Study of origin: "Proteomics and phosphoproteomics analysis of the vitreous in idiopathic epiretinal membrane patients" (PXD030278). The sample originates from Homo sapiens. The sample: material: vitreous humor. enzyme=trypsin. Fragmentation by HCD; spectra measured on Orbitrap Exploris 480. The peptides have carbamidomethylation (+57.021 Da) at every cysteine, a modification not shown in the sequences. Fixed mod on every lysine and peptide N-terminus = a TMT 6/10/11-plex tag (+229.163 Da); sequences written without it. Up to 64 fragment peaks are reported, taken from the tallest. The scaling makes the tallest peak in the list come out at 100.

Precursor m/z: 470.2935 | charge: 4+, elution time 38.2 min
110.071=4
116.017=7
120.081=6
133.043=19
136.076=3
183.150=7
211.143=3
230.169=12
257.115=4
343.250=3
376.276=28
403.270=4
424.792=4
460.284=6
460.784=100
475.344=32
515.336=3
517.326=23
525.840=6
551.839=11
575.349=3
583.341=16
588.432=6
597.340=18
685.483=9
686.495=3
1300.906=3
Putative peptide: KAFDICPLVK [0.99]
Mods: only the fixed ones; Monoisotopic mass: 1877.1417 Da; Mass error: +1.7 ppm; Cleavages seen: 7 of 9; Protein's organism: Homo sapiens; Observed mass: 1877.145 Da
Assignments: imm. F at 120.081, imm. C(cam) at 133.043, int(PL-CO) at 183.150, int(PL) at 211.143, cleaved tag at 230.169, y1+ at 376.276, b3++ at 403.270, b4++ at 460.784, y2+ at 475.344, b5++ at 517.326, y3+ at 588.432, b6++ at 597.340, y4+ at 685.483